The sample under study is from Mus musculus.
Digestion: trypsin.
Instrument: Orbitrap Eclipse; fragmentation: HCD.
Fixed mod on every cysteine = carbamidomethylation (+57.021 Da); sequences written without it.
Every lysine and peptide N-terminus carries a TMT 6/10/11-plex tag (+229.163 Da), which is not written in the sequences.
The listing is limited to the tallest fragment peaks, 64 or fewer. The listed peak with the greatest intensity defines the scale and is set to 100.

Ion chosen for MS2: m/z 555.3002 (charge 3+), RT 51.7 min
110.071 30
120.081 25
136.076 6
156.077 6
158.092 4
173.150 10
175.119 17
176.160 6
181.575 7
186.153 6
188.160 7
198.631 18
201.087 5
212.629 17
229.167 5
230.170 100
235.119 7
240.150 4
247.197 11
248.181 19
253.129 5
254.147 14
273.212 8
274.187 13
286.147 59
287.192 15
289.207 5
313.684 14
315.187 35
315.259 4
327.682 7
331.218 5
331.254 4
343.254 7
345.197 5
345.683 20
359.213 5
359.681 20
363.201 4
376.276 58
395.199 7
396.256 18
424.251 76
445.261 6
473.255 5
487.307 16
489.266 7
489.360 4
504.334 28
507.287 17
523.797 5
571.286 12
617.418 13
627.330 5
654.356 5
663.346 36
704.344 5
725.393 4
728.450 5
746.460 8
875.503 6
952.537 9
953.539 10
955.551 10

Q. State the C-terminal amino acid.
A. Lysine, K.

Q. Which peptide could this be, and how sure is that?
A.
  GHM[Oxidation]FAEELQK (0.99)

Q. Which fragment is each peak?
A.
mz,ion
230.170,intact tag
424.251,b2
286.147,b3^2+
376.276,y1
110.071,imm(H)
504.334,y2
120.081,imm(F)
359.681,b4^2+
396.256,a2
212.629,b2^2+
507.287,b3-CH4SO
487.307,y2-NH3
287.192,b1
617.418,y3
571.286,b3
746.460,y4
395.199,b5^2+
875.503,y5
654.356,b4-CH4SO
201.087,internal AE
728.450,y4-H2O
725.393,b5-CH4SO

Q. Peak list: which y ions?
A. y1, y2, y3, y4 and y5.